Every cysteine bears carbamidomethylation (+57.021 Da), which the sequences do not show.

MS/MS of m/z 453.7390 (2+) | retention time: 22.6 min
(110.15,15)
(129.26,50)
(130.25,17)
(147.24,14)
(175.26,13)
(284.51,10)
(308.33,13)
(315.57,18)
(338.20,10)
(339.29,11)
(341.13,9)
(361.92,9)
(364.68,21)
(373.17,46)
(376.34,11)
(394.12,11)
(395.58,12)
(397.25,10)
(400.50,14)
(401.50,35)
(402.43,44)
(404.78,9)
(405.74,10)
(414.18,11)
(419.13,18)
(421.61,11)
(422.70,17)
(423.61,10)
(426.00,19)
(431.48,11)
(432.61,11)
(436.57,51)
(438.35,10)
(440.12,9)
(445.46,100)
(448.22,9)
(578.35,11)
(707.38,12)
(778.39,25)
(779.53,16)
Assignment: KAEALCSK, 75%; else KLSAECAK, 25%
The fragments do not clearly separate these candidates.
Peak assignments, taking the likeliest candidate:
(110.15,15) "n/a"
(129.26,50) "y1-H2O+"
(130.25,17) "n/a"
(147.24,14) "y1+"
(175.26,13) "n/a"
(284.51,10) "n/a"
(308.33,13) "n/a"
(315.57,18) "n/a"
(338.20,10) "n/a"
(339.29,11) "n/a"
(341.13,9) "n/a"
(361.92,9) "n/a"
(364.68,21) "n/a"
(373.17,46) "n/a"
(376.34,11) "n/a"
(394.12,11) "y3+"
(395.58,12) "n/a"
(397.25,10) "n/a"
(400.50,14) "n/a"
(401.50,35) "n/a"
(402.43,44) "n/a"
(404.78,9) "n/a"
(405.74,10) "n/a"
(414.18,11) "n/a"
(419.13,18) "n/a"
(421.61,11) "n/a"
(422.70,17) "n/a"
(423.61,10) "n/a"
(426.00,19) "n/a"
(431.48,11) "n/a"
(432.61,11) "n/a"
(436.57,51) "n/a"
(438.35,10) "n/a"
(440.12,9) "n/a"
(445.46,100) "n/a"
(448.22,9) "n/a"
(578.35,11) "y5+"
(707.38,12) "y6+"
(778.39,25) "y7+"
(779.53,16) "y7+ isotope"

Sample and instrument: Taxon: Mus musculus. Experimental condition: material: retina; genotype: RhoP23H/WT heterozygous; health: retinitis pigmentosa model (autosomal dominant). Cleavage enzyme: trypsin. Setup: Orbitrap Fusion Lumos, HCD. Low-resolution MS/MS; allow 0.5 m/z on fragment masses.